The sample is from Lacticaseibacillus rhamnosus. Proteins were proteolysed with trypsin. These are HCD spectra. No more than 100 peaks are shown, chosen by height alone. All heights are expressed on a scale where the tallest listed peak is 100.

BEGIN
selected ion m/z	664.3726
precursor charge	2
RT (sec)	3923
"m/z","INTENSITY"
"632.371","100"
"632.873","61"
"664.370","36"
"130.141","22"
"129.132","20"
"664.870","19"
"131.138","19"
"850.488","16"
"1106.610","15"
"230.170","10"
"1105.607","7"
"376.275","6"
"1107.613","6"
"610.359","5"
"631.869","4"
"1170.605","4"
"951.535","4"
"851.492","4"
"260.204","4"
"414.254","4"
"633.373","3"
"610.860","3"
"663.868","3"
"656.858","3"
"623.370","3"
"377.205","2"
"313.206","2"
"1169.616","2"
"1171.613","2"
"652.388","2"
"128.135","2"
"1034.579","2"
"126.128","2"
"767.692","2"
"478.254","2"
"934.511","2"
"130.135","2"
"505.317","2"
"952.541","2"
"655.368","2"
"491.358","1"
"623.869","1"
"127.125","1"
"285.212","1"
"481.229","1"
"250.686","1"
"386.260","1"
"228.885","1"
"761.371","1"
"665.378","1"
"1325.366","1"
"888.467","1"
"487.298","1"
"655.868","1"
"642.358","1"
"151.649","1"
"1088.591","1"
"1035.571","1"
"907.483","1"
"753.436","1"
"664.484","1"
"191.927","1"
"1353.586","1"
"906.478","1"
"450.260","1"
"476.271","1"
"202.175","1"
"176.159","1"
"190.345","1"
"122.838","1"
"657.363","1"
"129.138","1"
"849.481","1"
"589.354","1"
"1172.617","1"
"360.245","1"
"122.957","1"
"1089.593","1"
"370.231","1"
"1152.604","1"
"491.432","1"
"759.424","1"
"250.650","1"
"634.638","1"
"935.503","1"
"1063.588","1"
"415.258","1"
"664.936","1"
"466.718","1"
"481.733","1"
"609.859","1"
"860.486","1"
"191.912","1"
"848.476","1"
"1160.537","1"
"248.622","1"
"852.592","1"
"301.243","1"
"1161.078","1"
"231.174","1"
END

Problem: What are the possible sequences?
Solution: [+229.1629]-M[+15.9949]TPTFEK[+229.1629] (prob. 99%)

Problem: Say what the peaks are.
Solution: 126.128 [reporter]; 127.125 [reporter]; 128.135 [reporter]; 129.132 [reporter]; 129.138 [reporter]; 130.135 [reporter]; 130.141 [reporter]; 131.138 [reporter]; 230.170 [whole tag]; 231.174 [whole tag isotope]; 376.275 [y_1]; 377.205 [b_1]; 414.254 [b_2-CH4SO]; 415.258 [b_2-CH4SO isotope]; 450.260 [a_2]; 476.271 [y_6++]; 478.254 [b_2]; 505.317 [y_2]; 632.371 [prec-CH4SO++]; 632.873 [prec-CH4SO++ isotope]; 633.373 [prec-CH4SO++ 2nd isotope]; 652.388 [y_3]; 655.368 [prec-H2O++]; 655.868 [prec-H2O++ isotope]; 664.370 [prec++]; 664.870 [prec++ isotope]; 665.378 [prec++ 2nd isotope]; 753.436 [y_4]; 759.424 [b_5-CH4SO]; 850.488 [y_5]; 851.492 [y_5 isotope]; 888.467 [b_6-CH4SO]; 934.511 [y_6-NH3]; 951.535 [y_6]; 952.541 [y_6 isotope]

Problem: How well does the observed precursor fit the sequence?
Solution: Referenced to the computed m/z of 664.3702, the error is +3.6 ppm.

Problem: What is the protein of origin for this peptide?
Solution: Dipeptidase (CYJ91_06220, A0AAP8J1X3), residues 470 to 476; number of other genes with the same peptide: 2.

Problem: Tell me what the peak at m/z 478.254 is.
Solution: What appears at m/z 478.254 is b_2, namely the first 2 residues (MT), charge 1+.

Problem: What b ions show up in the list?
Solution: b1 and b2.